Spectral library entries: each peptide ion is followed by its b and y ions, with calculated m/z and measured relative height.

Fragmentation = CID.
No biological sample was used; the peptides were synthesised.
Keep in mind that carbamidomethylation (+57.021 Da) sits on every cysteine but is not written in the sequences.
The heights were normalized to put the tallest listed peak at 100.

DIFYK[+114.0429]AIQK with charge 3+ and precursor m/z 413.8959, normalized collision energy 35
506.285	100 y7++
459.293	35 y4+
351.219	32 y5++
391.198	25 b5++
388.255	24 y3+
376.187	20 b3+
229.118	19 b2+
432.751	13 y6++
562.827	13 y8++
426.716	12 b6++
539.250	11 b4+
275.171	9 y2+
147.113	8 y1+
483.258	6 b7++
547.287	5 b8++
852.425	4 b6+
230.150	3 y4++
701.430	3 y5+
781.388	2 b5+

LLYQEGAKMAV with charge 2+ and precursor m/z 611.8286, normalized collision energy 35
553.289	100 b10++
518.297	25 b4+
498.745	23 y9++
576.317	21 y6+
996.482	12 y9+
1034.534	12 b9+
775.398	11 b7+
647.340	10 b5+
903.493	9 b8+
1105.571	9 b10+
448.259	8 y4+
705.360	8 y7+
519.296	6 y5+
555.287	6 y10++
227.175	5 b2+
833.419	5 y8+
390.239	4 b3+
452.250	4 b8++
320.164	3 y3+
704.361	3 b6+
189.123	2 y2+
417.213	2 y8++

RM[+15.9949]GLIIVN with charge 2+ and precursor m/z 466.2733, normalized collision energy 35
400.247	100 b7++
799.486	90 b7+
700.417	61 b6+
232.129	29 y2+
458.297	29 y4+
587.333	18 b5+
345.213	11 y3+
350.712	9 b6++
133.061	8 y1+
474.249	4 b4+

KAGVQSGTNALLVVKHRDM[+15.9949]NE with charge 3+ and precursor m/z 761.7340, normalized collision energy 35
938.032	100 b18++
817.326	71 y6+
1042.531	52 y19++
1078.050	43 y20++
900.457	38 y16++
964.486	33 y17++
945.421	29 y7+
1044.489	29 y8+
409.139	24 y3+
680.267	24 y5+
514.280	19 b11++
856.941	19 y15++
880.518	19 b17++
1027.553	19 b11+
570.822	14 b12++
571.320	14 b6+
729.389	14 b8+
914.469	14 b10+
1011.549	14 b19++
1140.637	14 b12+
1338.774	14 b14+
356.229	10 b4+
457.738	10 b10++
473.214	10 y7++
484.288	10 b5+
522.748	10 y8++
620.356	10 b13++
669.891	10 b14++
828.430	10 y14++
1014.021	10 y18++
1068.571	10 b20++
1143.557	10 y9+
1239.706	10 b13+
524.166	5 y4+
572.282	5 y9++
628.341	5 b7+
720.885	5 y12++

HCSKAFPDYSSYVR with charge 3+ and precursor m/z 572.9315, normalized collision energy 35
493.733	100 y8++
790.364	75 y13++
774.378	62 y6+
731.329	51 b6+
986.458	46 y8+
611.315	45 y5+
472.208	40 b8++
710.349	28 y12++
889.405	26 y7+
524.283	24 y4+
298.097	18 b2+
366.168	14 b6++
553.740	9 b9++
567.267	9 y9++
414.695	8 b7++
513.224	7 b4+
437.251	6 y3+
1133.526	6 y9+
597.256	5 b10++
722.304	5 b12++
445.206	4 y7++
640.772	4 b11++
771.838	4 b13++
1204.563	4 y10+
175.119	3 y1+
274.187	3 y2+
306.161	3 y5++
385.129	3 b3+
219.129	2 y3++
584.261	2 b5+
666.833	2 y11++
943.409	2 b8+
257.116	1 b4++
292.634	1 b5++
828.382	1 b7+